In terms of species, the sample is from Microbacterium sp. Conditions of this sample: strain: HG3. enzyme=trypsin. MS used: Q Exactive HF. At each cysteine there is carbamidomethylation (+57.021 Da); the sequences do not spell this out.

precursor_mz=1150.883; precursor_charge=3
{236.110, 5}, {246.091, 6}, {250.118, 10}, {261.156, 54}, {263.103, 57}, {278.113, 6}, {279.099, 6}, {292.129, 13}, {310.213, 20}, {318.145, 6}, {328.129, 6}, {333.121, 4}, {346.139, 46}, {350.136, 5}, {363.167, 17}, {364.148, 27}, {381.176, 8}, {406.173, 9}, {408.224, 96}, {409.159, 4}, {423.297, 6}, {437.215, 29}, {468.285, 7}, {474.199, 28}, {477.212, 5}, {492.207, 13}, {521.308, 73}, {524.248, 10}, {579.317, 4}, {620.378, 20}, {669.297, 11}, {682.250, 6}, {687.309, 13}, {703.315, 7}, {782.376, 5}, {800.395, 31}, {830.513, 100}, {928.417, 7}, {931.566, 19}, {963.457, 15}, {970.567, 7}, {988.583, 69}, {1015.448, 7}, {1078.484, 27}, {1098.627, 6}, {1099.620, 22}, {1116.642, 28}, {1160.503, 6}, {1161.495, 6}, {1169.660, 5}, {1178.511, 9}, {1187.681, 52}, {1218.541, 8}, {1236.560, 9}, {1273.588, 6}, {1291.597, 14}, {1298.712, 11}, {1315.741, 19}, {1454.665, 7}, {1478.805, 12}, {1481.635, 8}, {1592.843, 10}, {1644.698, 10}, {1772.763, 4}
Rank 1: DFTQPGGPQSYIYDASMNYQAQGTPLVIFGGK, probability 99%
Modifications: none
Elemental formula: C156H228N38O49S
Calculated mass: 3449.6238 Da
Share of listed intensity explained: 83%
Bond coverage: 20 of 31
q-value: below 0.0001
Neutral mass: 3449.627 Da
Peak assignments:
* 246.091 = internal MN
* 250.118 = internal NY-CO
* 261.156 = y_3
* 263.103 = b_2
* 278.113 = internal NY
* 279.099 = internal YD
* 292.129 = internal YQ
* 310.213 = internal PLV
* 333.121 = internal SMN
* 346.139 = b_3-H2O
* 350.136 = internal YDA
* 363.167 = internal YQA
* 364.148 = b_3
* 406.173 = internal NYQ
* 408.224 = y_4
* 423.297 = internal PLVI
* 437.215 = internal PGGPQ
* 474.199 = b_4-H2O
* 477.212 = internal NYQA
* 492.207 = b_4
* 521.308 = y_5
* 524.248 = internal PGGPQS
* 620.378 = y_6
* 830.513 = y_8
* 928.417 = b_9
* 931.566 = y_9
* 970.567 = y_10-H2O
* 988.583 = y_10
* 1015.448 = b_10
* 1098.627 = y_11-H2O
* 1099.620 = y_11-NH3
* 1116.642 = y_11
* 1160.503 = b_11-H2O
* 1161.495 = b_11-NH3
* 1169.660 = y_12-H2O
* 1178.511 = b_11
* 1187.681 = y_12
* 1273.588 = b_12-H2O
* 1291.597 = b_12
* 1298.712 = y_13-NH3
* 1315.741 = y_13
* 1454.665 = b_13
* 1478.805 = y_14
* 1592.843 = y_15